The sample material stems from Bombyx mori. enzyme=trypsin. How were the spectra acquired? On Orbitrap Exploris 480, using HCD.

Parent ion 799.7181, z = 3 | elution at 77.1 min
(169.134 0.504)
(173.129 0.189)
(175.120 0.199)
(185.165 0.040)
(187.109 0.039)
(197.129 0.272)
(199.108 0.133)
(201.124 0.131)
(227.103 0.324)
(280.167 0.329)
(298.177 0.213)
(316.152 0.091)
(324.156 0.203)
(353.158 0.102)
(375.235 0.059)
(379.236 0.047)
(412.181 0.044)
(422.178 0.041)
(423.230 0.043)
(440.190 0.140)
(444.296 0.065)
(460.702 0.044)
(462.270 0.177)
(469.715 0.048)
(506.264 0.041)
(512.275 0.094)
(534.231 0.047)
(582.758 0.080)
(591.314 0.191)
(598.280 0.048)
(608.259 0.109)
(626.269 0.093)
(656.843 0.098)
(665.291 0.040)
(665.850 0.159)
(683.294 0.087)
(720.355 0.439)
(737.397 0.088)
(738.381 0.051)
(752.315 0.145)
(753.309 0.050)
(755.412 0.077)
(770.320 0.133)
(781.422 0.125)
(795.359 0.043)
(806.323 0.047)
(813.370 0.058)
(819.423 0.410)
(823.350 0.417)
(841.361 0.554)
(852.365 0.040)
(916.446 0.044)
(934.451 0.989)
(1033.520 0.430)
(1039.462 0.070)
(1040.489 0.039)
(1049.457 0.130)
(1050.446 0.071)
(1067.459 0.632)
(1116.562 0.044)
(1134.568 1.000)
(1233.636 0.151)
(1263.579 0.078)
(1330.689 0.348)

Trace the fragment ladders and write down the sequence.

From precursor m/z 799.7181 and charge 3+, the neutral mass comes to 2396.132 Da.

y series (read from the C-terminus; start 19.018, water plus a proton):
y1 175.120: +156.102 = R
y3 375.235: +200.115 = maybe L/I + S, or T + V; order not shown
y4 462.270: +87.035 = S
y5 591.314: +129.044 = E
y6 720.355: +129.041 = E
y7 819.423: +99.068 = V
y8 934.451: +115.028 = D
y9 1033.520: +99.069 = V
y10 1134.568: +101.048 = T
y11 1233.636: +99.068 = V
y12 1330.689: +97.053 = P
Interval from the last y ion to the full peptide (MH+): 1066.45 = unidentified residues

b series read N-terminus first; origin at a proton (1.007):
b ion 353.158: +352.151 = unidentified residues
b ion 440.190: +87.032 = S
b ion 626.269: +186.079 = W
b ion 683.294: +57.025 = G
b ion 770.320: +87.026 = S
b ion 841.361: +71.041 = A
b ion 1067.459: +226.098 = maybe E + P; order not shown
b ion 1263.579: +196.120 = maybe P + V; order not shown

Putting the steps together: (352.151 Da)SWGSA(226.098 Da)PVTVDVEES(200.115 Da)R. This is not a full sequence.

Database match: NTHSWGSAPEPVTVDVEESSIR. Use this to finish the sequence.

Gap 352.151 -> NTH (352.150)
Gap 226.098 -> PE (226.095)
Gap 200.115 -> SI (200.116)
Peptide mass: 2396.124 Da (calculated).

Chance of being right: 99%
Assigned peaks: 169.13 -> internal-PV-28 | 173.13 -> internal-VT-28 | 175.12 -> y1 | 197.13 -> internal-PV | 199.11 -> internal-PE-28 | 201.12 -> internal-VT | 227.10 -> internal-PE | 280.17 -> internal-PVT-18 | 298.18 -> internal-PVT | 316.15 -> internal-TVD | 324.16 -> internal-PEP | 353.16 -> b3 | 375.24 -> y3 | 412.18 -> b8-18(2+) | 422.18 -> b4-18 | 440.19 -> b4 | 460.70 -> b9-18(2+) | 462.27 -> y4 | 469.72 -> b9(2+) | 512.28 -> internal-PVTVD | 534.23 -> b10(2+) | 582.76 -> b11(2+) | 591.31 -> y5 | 608.26 -> b5-18 | 626.27 -> b5 | 656.84 -> y12-18(2+) | 665.85 -> y12(2+) | 683.29 -> b6 | 720.36 -> y6 | 752.32 -> b7-18 | 770.32 -> b7 | 813.37 -> a8 | 819.42 -> y7 | 823.35 -> b8-18 | 841.36 -> b8 | 916.45 -> y8-18 | 934.45 -> y8 | 1033.52 -> y9 | 1039.46 -> a10 | 1049.46 -> b10-18 | 1067.46 -> b10 | 1116.56 -> y10-18 | 1134.57 -> y10 | 1233.64 -> y11 | 1263.58 -> b12 | 1330.69 -> y12